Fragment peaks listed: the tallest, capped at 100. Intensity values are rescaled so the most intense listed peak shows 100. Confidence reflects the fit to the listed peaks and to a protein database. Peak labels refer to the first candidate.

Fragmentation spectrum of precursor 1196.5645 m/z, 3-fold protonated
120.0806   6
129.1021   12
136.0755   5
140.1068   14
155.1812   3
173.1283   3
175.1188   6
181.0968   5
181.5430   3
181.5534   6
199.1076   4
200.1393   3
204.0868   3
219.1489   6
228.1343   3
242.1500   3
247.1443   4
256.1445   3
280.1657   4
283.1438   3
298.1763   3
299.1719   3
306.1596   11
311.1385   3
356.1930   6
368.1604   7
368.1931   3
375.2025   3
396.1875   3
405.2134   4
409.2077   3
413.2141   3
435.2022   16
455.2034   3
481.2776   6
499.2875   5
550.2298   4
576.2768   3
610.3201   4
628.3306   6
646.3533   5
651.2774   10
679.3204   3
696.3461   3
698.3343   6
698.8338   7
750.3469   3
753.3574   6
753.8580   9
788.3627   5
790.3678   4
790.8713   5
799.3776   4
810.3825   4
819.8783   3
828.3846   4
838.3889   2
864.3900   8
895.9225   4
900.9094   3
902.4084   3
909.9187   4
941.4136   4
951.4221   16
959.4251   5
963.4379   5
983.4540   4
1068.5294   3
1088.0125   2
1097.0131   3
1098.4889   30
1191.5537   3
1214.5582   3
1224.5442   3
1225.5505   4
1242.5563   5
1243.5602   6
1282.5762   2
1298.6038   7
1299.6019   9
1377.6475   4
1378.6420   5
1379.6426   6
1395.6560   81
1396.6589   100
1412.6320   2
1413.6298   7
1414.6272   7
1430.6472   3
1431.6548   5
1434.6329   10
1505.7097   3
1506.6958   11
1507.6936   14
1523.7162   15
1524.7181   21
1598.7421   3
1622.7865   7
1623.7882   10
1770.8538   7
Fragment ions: 175.1188 [y1], 306.1596 [y2], 435.2022 [y3], 550.2298 [y4], 651.2774 [y5], 750.3469 [y6], 864.3900 [y7], 951.4221 [y8], 1098.4889 [y9], 1298.6038 [y11], 1395.6560 [y12], 698.3343 [y12++], 1523.7162 [y13], 1622.7865 [y14], 499.2875 [b5], 628.3306 [b6], 788.3627 [b7], 902.4084 [b9], 959.4251 [b10], 1242.5563 [b12], 1413.6298 [b14], 1598.7421 [b15], 828.3846 [b16++], 909.9187 [b17++], 983.4540 [b18++], 1097.0131 [b20++], 1377.6475 [y12-H2O], 1378.6420 [y12-NH3], 1505.7097 [y13-H2O], 1506.6958 [y13-NH3], 753.3574 [y13-H2O++], 368.1931 [b4-H2O], 481.2776 [b5-H2O], 610.3201 [b6-H2O], 941.4136 [b10-H2O], 1224.5442 [b12-H2O], 790.8713 [b15-H2O++], 819.8783 [b16-NH3++], 900.9094 [b17-H2O++], 1214.5582 [a12], 181.0968 [PT-H2O internal], 199.1076 [PT internal], 200.1393 [AK internal], 219.1489 [FV-CO internal], 228.1343 [VQ internal], 247.1443 [FV internal], 280.1657 [PTV-H2O internal], 283.1438 [YF-CO internal], 298.1763 [PTV internal], 311.1385 [YF internal], 368.1604 [GYF internal], 375.2025 [FVQ internal], 455.2034 [PWGN internal], 120.0806 [imm. F], 136.0755 [imm. Y], 698.8338 [y12++ isotope], 753.8580 [y13-H2O++ isotope], 1225.5505 [b12-H2O isotope], 1243.5602 [b12 isotope], 1299.6019 [y11 isotope], 1379.6426 [y12-NH3 isotope], 1396.6589 [y12 isotope], 1414.6272 [b14 isotope], 1507.6936 [y13-NH3 isotope], 1524.7181 [y13 isotope], 1623.7882 [y14 isotope]
Leading candidate: EGAKLEC[Carbamidomethyl]GGGPWGNK[Carbamidomethyl]GYFVQPTVFSNVTDEMR (90%)
Modified residues: carbamidomethylation on C7 and carbamidomethylation on K15 | Chemical formula: C157H235N43O50S2 | Monoisotopic mass: 3586.6609 Da | Precursor error: +3.0 ppm | Backbone bonds with an ion: 23 of 31 | Source protein: Aldehyde dehydrogenase 1A1 (ALDH1A1, P00352) | Taxon: Homo sapiens | Neutral mass: 3586.672 Da | Order taken from the database: E1-L5, P11-W12, G13-N14, T22-V23

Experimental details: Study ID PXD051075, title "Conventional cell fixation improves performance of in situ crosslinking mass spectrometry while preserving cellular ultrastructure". Species in the dataset: Escherichia coli and Homo sapiens. The digest was prepared with trypsin. The spectra come from Orbitrap Eclipse, and fragmentation was by HCD.